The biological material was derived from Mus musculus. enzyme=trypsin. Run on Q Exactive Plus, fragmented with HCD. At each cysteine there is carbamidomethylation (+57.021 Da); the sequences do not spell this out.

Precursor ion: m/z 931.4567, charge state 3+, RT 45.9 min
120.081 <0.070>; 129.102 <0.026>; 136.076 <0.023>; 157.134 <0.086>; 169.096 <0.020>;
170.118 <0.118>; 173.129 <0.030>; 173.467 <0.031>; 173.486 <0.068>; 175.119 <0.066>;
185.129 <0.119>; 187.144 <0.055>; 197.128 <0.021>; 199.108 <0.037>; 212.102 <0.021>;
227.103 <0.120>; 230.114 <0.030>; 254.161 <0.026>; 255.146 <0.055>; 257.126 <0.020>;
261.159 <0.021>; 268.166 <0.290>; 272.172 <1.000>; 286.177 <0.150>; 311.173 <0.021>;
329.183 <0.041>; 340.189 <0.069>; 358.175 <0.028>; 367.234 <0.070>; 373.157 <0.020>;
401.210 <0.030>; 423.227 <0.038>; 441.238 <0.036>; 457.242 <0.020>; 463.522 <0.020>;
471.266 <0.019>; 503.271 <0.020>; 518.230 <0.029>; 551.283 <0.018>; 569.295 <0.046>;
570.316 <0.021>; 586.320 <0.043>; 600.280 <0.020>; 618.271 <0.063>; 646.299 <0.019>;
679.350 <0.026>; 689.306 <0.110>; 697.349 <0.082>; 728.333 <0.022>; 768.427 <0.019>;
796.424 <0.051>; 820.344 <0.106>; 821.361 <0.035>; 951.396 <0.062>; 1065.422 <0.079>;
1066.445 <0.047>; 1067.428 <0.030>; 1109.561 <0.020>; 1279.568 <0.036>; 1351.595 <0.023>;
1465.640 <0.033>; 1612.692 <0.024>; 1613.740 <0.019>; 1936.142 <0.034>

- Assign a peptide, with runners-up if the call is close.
  ALTVPELTQQVFDAK[hydroxyisobutyryl]NMMAACDPR
Reliability: very likely, 90%

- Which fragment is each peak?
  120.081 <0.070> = imm F; 129.102 <0.026> = none; 136.076 <0.023> = none; 157.134 <0.086> = a_2; 169.096 <0.020> = none;
170.118 <0.118> = none; 173.129 <0.030> = none; 173.467 <0.031> = none; 173.486 <0.068> = none; 175.119 <0.066> = y_1;
185.129 <0.119> = b_2; 187.144 <0.055> = none; 197.128 <0.021> = int(VP); 199.108 <0.037> = int(PE-CO); 212.102 <0.021> = int(TQ-H2O);
227.103 <0.120> = int(PE); 230.114 <0.030> = int(TQ); 254.161 <0.026> = y_2-H2O; 255.146 <0.055> = y_2-NH3; 257.126 <0.020> = int(QQ);
261.159 <0.021> = none; 268.166 <0.290> = b_3-H2O; 272.172 <1.000> = y_2; 286.177 <0.150> = b_3; 311.173 <0.021> = none;
329.183 <0.041> = int(K[hydroxyisobutyryl]N); 340.189 <0.069> = int(PEL); 358.175 <0.028> = int(TQQ); 367.234 <0.070> = b_4-H2O; 373.157 <0.020> = none;
401.210 <0.030> = none; 423.227 <0.038> = none; 441.238 <0.036> = int(PELT); 457.242 <0.020> = int(TQQV); 463.522 <0.020> = none;
471.266 <0.019> = none; 503.271 <0.020> = none; 518.230 <0.029> = none; 551.283 <0.018> = none; 569.295 <0.046> = int(PELTQ);
570.316 <0.021> = none; 586.320 <0.043> = none; 600.280 <0.020> = none; 618.271 <0.063> = y_5; 646.299 <0.019> = none;
679.350 <0.026> = none; 689.306 <0.110> = y_6; 697.349 <0.082> = none; 728.333 <0.022> = none; 768.427 <0.019> = none;
796.424 <0.051> = none; 820.344 <0.106> = y_7; 821.361 <0.035> = none; 951.396 <0.062> = y_8; 1065.422 <0.079> = y_9;
1066.445 <0.047> = none; 1067.428 <0.030> = none; 1109.561 <0.020> = none; 1279.568 <0.036> = y_10; 1351.595 <0.023> = none;
1465.640 <0.033> = y_12; 1612.692 <0.024> = y_13; 1613.740 <0.019> = none; 1936.142 <0.034> = none

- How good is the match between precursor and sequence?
  The deviation from the calculated m/z of 931.4520 is +5.0 ppm.

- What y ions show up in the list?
  y1, y2, y5, y6, y7, y8, y9, y10, y12 and y13.